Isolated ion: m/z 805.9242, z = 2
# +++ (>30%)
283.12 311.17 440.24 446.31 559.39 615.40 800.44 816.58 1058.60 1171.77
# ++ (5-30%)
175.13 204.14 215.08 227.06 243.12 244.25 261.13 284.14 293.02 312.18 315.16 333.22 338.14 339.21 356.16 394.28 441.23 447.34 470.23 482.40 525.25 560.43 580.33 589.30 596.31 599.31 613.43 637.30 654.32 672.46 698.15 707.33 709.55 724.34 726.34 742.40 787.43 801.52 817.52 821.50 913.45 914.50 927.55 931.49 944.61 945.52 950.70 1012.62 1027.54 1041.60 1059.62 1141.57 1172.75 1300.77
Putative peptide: FYEINQGSILLEGK
Probability correct: 0.99
Runners-up: none close
Modified residues: none; Formula: C74H115N17O23; Error: -0.8 ppm; Share of listed intensity explained: 54%; Precursor neutral mass: 1609.834 Da; Residues whose order the peaks leave open: F1-Y2, G7-S8, G13-K14
Peaks accounted for: {"283.12": "a2+", "311.17": "b2+", "440.24": "b3+", "1058.60": "y10+", "816.58": "y8+", "446.31": "y4+", "559.39": "y5+", "1171.77": "y11+", "204.14": "y2+", "1059.62": "y10+ isotope", "1300.77": "y12+", "333.22": "y3+", "944.61": "y9+", "1041.60": "y10-NH3+", "927.55": "y9-NH3+", "1172.75": "y11+ isotope", "817.52": "y8+ isotope", "441.23": "b3+ isotope", "560.43": "y5+ isotope", "525.25": "a4+", "945.52": "y9+ isotope", "672.46": "y6+", "447.34": "y4+ isotope"}

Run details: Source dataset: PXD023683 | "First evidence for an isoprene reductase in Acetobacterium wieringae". Conditions of this sample: organism: enrichment culture (Acetobacterium wieringae and Comamonas sp.); material: cells; medium: H2/bicarbonate minimal medium; treatment: isoprene; time: 10 days. The protease here was trypsin. Run on Orbitrap Fusion Lumos, fragmented with HCD. Fragment tolerance: 0.5 m/z.